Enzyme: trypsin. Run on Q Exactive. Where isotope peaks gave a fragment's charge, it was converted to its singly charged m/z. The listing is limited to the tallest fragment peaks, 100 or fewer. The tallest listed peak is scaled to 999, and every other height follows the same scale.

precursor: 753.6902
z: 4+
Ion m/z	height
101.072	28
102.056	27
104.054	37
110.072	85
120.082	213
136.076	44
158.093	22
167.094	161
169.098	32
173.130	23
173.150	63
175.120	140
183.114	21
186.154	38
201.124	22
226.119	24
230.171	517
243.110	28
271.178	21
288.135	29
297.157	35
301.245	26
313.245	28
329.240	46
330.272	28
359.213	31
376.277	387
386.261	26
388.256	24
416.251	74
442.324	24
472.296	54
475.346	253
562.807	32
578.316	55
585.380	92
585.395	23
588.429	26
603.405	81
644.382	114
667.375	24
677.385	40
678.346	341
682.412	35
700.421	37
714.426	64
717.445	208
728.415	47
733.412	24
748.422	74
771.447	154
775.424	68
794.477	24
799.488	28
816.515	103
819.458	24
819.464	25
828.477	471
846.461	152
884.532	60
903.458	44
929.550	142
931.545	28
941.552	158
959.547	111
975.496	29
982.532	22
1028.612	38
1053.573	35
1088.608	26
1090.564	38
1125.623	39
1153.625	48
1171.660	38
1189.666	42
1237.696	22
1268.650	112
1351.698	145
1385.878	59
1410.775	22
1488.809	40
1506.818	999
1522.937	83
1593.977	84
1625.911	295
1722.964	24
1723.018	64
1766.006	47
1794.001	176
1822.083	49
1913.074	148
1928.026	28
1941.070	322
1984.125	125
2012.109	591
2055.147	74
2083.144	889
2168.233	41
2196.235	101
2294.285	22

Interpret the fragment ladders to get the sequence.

For the precursor at m/z 753.6902 in charge state 4+, the neutral mass is 3010.732 Da.

Take water plus a proton (19.018) as the start and read the y series from the C-terminus:
y1 376.277: +357.259 = K(+229.16)
y2 475.346: +99.069 = V
y3 603.405: +128.059 = Q
y4 717.445: +114.040 = N
y5 816.515: +99.070 = V
Step from the last y ion to MH+: 2195.22 = a gap, left open

From a start of one proton (1.007), the b ions read from the N-terminal end:
b1 329.240: +328.233 = V with the terminal +229.16
b2 442.324: +113.084 = L/I
b4 644.382: +202.058 = perhaps A + M, or D + S (order unknown)
b5 775.424: +131.042 = M
b6 846.461: +71.037 = A
b7 959.547: +113.086 = L/I
b8 1153.625: +194.078 = H(+57.02)
b9 1268.650: +115.025 = D
b10 1625.911: +357.261 = K(+229.16)
b11 1722.964: +97.053 = P
b12 1794.001: +71.037 = A
b13 1941.070: +147.069 = F
b14 2012.109: +71.039 = A
b15 2083.144: +71.035 = A
b16 2196.235: +113.091 = L/I

Result: [TMT6plex]-VL<gap 202.058>MALH[Carbamidomethyl]DK[TMT6plex]PAFAALVNQVK[TMT6plex], incomplete where a mass is shown. L = Leu or Ile.

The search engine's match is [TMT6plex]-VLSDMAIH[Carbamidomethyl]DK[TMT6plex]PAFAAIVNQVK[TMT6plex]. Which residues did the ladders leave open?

Gap 202.058 -> SD (202.059)
Calculated mass 3010.725 Da; observed 3010.732 Da.

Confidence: 90%
Marked peaks: imm(Q) at 101.072, imm(M) at 104.054, imm(H) at 110.072, imm(F) at 120.082, int. PA at 169.098, int. LS-CO at 173.130, int. LS-H2O at 183.114, int. LS at 201.124, whole tag at 230.171, int. NQ at 243.110, a1 at 301.245, b1 at 329.240, y1 at 376.277, b2 at 442.324, y2 at 475.346, y3-H2O at 585.395, y3 at 603.405, b4 at 644.382, int. H[Carbamidomethyl]DK[TMT6plex] at 667.375, y4-NH3 at 700.421, y4 at 717.445, b5 at 775.424, y5-NH3 at 799.488, y5 at 816.515, b6 at 846.461, a7 at 931.545, b7 at 959.547, b8 at 1153.625, b9 at 1268.650, b10 at 1625.911, b11 at 1722.964, a12 at 1766.006, b12 at 1794.001, a13 at 1913.074, b13 at 1941.070, a14 at 1984.125, b14 at 2012.109, a15 at 2055.147, b15 at 2083.144, a16 at 2168.233, b16 at 2196.235